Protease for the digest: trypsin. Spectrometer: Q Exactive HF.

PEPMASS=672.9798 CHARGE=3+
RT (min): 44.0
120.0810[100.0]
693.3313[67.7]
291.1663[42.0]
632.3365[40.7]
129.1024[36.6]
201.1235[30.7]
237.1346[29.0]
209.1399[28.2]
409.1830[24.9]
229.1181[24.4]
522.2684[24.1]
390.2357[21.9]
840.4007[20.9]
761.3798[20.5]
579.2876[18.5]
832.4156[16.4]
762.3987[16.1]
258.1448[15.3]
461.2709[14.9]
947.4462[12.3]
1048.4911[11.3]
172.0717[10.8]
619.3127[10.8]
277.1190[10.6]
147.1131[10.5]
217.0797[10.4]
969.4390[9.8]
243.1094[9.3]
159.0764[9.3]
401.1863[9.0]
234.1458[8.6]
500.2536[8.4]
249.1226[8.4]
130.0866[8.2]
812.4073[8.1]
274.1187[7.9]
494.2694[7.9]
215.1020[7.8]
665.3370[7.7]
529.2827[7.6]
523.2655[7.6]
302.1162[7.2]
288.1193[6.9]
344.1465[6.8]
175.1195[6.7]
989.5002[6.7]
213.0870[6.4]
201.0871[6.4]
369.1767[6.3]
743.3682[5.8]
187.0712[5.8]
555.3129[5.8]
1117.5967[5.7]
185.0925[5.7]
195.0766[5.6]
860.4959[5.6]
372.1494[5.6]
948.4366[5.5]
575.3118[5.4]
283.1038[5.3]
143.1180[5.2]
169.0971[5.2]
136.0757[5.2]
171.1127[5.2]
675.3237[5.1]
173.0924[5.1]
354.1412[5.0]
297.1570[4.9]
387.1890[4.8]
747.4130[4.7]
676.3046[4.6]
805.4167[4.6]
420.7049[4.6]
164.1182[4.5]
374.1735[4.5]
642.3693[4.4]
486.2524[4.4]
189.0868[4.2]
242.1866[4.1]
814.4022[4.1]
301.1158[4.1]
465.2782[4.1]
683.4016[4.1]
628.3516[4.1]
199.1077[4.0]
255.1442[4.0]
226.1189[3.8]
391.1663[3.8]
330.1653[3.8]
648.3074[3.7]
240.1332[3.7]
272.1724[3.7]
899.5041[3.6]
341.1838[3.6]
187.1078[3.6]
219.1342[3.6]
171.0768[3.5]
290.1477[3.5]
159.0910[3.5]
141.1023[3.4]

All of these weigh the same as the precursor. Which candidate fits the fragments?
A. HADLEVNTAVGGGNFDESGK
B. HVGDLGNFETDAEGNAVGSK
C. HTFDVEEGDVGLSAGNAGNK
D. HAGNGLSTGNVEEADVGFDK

Best fit: B
Matched b and y ions by option: 3 for A, 20 for B, 2 for C and 1 for D.

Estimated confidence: 99%
Fragment ions: 120.08: immonium F, 693.33: b7, 291.17: y3, 632.34: y7, 129.10: y1-H2O, 201.12: internal DL-CO, 237.13: b2, 209.14: a2, 409.18: b4, 229.12: internal DL, 522.27: b5, 390.24: y4, 840.40: b8, 761.38: y8, 579.29: b6, 832.42: y9, 461.27: y5, 947.45: y10, 1048.49: y11, 172.07: internal GN, 277.12: internal FE, 147.11: y1, 969.44: b9, 243.11: internal GNA, 159.08: internal DA-CO, 234.15: y2, 249.12: internal FE-CO, 130.09: y1-NH3, 812.41: a8, 494.27: a5, 665.34: a7, 288.12: internal TDA, 201.09: internal AE, 743.37: y8-H2O, 187.07: internal DA, 372.15: internal AEGN, 575.31: y6, 283.10: internal EGN-H2O, 143.12: internal LG-CO, 171.11: internal LG, 675.32: b7-H2O, 173.09: internal AE-CO, 676.30: b7-NH3, 420.70: b8++, 814.40: y9-H2O, 301.12: internal EGN, 187.11: y4-NH3++, 290.15: b6++